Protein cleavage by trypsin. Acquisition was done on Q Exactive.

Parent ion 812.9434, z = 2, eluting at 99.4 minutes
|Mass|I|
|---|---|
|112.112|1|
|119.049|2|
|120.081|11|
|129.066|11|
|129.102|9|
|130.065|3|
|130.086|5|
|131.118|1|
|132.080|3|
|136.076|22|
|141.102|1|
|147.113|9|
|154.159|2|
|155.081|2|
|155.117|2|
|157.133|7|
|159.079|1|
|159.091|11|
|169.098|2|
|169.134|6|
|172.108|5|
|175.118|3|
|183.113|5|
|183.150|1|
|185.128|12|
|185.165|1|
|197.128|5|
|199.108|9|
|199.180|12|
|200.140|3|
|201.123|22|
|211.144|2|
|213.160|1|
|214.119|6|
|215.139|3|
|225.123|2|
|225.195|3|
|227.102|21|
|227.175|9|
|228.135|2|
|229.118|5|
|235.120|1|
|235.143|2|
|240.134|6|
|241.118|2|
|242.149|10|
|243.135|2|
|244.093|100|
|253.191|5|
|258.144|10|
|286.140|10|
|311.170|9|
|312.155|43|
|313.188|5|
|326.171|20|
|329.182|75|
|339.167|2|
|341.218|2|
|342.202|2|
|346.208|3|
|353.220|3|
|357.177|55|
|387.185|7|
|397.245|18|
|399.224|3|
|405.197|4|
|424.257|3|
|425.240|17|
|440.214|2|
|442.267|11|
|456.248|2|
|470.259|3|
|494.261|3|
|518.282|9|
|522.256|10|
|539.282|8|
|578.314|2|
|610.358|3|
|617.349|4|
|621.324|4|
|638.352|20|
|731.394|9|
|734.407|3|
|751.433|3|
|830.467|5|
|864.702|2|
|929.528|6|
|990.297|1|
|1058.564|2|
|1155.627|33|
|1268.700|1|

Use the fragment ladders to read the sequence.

At charge 2+, a precursor m/z of 812.9434 gives a neutral mass of 1623.872 Da.

In the y series, reading runs from the C-terminus and begins at water plus a proton (19.018):
y1 147.113: +128.095 = K
y3 405.197: +258.084 = perhaps E + E
y4 518.282: +113.085 = L/I
y5 617.349: +99.067 = V
y6 731.394: +114.045 = N
y7 830.467: +99.073 = V
y8 929.528: +99.061 = V
y9 1058.564: +129.036 = E
y10 1155.627: +97.063 = P
y11 1268.700: +113.073 = L/I
From the last y ion up to MH+: 356.18 = residues not identified by this step

b series | from N-terminus | start H+ (1.007):
b ion 129.066: +128.059 = maybe Q, or A + G; order not shown
b ion 244.093: +115.027 = D
b ion 357.177: +113.084 = L/I
b ion 470.259: +113.082 = L/I

The steps fix [gap 128.059]DLLPEVVNVL[gap 258.084]K, where a mass stands for residues that they leave open. Read L as L or I.

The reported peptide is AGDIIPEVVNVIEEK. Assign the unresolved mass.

128.059 Da is AG, whose residues add up to 128.059.
258.084 Da is EE, whose residues add up to 258.085.
Its calculated mass is 1623.872 Da, and the precursor gives 1623.872.

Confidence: confident
Identified fragments: y1 147.113, y3 405.197, y4 518.282, y5 617.349, y6 731.394, y7 830.467, y8 929.528, y9 1058.564, y10 1155.627, y10++ 578.314, y11 1268.700, b2 129.066, b3 244.093, b4 357.177, b5 470.259, y1-H2O 129.102, y1-NH3 130.086, y2-H2O 258.144, y3-H2O 387.185, b4-H2O 339.167, a4 329.182, a5 442.267, internal GDI 286.140, internal VVN 313.188, internal PEV 326.171, internal DII 342.202, internal GDII 399.224, internal PEVV 425.240, internal NVIE 456.248, internal PEVVN 539.282, internal PEVVNV 638.352